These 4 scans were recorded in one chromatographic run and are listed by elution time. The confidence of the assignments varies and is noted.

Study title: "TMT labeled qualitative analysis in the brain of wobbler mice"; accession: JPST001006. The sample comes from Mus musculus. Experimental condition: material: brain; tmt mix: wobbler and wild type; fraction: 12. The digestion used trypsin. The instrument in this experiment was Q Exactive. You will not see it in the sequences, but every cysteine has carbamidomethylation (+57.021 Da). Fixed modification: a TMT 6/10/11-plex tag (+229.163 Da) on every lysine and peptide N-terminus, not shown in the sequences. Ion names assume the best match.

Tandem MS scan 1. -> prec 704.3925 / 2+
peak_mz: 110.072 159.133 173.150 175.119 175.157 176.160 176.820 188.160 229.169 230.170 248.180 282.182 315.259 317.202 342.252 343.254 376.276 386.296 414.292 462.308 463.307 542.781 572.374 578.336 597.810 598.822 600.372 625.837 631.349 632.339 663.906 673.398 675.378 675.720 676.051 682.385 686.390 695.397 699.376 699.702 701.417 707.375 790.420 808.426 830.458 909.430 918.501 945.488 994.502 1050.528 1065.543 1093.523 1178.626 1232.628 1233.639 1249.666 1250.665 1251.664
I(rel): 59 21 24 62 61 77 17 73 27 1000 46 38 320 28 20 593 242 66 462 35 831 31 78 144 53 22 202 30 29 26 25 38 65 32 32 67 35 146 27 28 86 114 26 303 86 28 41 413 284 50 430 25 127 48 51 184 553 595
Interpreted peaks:
376.276: y(1) +K
463.307: y(2) +S
578.336: y(3) +D
707.375: y(4) +E
808.426: y(5) +T
994.502: y(6) +W
1065.543: y(7) +A
343.254: b(1) +I
414.292: b(2) +A
600.372: b(3) +W
701.417: b(4) +T
830.458: b(5) +E
945.488: b(6) +D
790.420: y(5)-18
315.259: a(1)
386.296: a(2)
572.374: a(3)
695.397: precursor-18(2+)
230.170: cleaved tag
Suggested sequence: IAWTEDSK, probability 99%
Precursor error: -7.6 ppm
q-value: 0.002
Protein: WD repeat-containing protein 1 (Wdr1, O88342)
Position in protein: 108-115
Precursor neutral mass: 1406.770 Da

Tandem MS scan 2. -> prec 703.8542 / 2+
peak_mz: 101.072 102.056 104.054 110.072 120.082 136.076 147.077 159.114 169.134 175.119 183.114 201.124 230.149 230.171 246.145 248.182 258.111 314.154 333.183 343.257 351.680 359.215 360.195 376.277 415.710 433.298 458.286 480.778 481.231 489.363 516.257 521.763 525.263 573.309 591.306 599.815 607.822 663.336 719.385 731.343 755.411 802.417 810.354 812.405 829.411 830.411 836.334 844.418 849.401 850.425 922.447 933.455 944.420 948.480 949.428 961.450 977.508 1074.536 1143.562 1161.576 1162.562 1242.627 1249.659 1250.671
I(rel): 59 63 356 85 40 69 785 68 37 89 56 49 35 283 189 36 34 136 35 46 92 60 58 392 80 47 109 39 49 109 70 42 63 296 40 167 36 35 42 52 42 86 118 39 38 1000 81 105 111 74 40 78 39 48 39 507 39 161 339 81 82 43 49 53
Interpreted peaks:
147.077: y(1) +Q
246.145: y(2) +V
333.183: y(3) +S
949.428: y(8)
359.215: b(1) +E
458.286: b(2) +V
573.309: b(3) +D
830.411: b(5) +EQ
961.450: b(6) +M
1074.536: b(7) +L
1161.576: b(8) +S
812.405: b(5)-18
944.420: b(6)-17
1143.562: b(8)-18
1242.627: b(9)-18
802.417: a(5)
933.455: a(6)
183.114: int. LS-18
201.124: int. LS
258.111: int. EQ
101.072: Imm-Q
102.056: Imm-E
104.054: Imm-M
230.171: cleaved tag
Suggested sequence: EVDEQMLSVQ, probability 99%
Precursor error: -1.7 ppm
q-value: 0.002
Protein: Tubulin beta-4A chain (Tubb4a, Q9D6F9)
Position in protein: 325-334
Precursor neutral mass: 1405.694 Da

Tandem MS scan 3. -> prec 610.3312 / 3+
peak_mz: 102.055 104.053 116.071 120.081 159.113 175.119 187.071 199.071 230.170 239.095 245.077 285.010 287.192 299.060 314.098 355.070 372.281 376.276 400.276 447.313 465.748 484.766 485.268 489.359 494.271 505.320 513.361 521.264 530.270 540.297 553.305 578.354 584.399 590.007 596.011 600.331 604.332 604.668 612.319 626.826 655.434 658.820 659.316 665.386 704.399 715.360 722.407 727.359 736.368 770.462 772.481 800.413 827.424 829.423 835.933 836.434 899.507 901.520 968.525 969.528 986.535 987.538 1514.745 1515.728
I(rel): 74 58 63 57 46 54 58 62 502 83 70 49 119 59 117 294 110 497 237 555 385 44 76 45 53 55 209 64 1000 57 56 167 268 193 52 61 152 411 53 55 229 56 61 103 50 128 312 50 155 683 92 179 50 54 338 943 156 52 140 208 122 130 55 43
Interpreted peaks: none made
Suggested sequence: unidentified
Precursor neutral mass: 1827.972 Da

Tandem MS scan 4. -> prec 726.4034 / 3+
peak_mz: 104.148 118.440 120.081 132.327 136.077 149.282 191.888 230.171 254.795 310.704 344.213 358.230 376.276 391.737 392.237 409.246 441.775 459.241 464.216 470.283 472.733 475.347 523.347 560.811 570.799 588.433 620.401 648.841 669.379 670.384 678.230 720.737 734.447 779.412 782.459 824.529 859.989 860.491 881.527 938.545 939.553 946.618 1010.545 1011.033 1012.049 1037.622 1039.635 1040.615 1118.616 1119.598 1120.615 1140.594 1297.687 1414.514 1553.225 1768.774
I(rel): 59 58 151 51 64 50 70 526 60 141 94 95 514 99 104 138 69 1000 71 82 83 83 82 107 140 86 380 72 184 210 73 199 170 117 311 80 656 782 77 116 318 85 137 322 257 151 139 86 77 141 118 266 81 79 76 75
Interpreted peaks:
376.276: y(1) +K
523.347: y(2) +F
620.401: y(3) +P
310.704: y(3)(2+)
734.447: y(4) +N
1140.594: y(8)
570.799: y(8)(2+)
648.841: y(10)(2+) +GV
859.989: y(14)(2+)
344.213: b(1) +N
459.241: b(2) +D
669.379: b(4) +PL
782.459: b(5) +L
881.527: b(6) +V
938.545: b(7) +G
1037.622: b(8) +V
720.737: precursor-17(3+)
120.081: Imm-F
230.171: cleaved tag
860.491: y(14)(2+) M+1
Suggested sequence: NDPLLVGVPASENPFK plus a sodium ion in place of a proton (+21.982 Da), site not determined, probability 90%
Protein: Guanine nucleotide-binding protein G(I)/G(S)/G(O) subunit gamma-7 (Gng7, Q61016)
Position in protein: 45-60
Precursor neutral mass: 2176.188 Da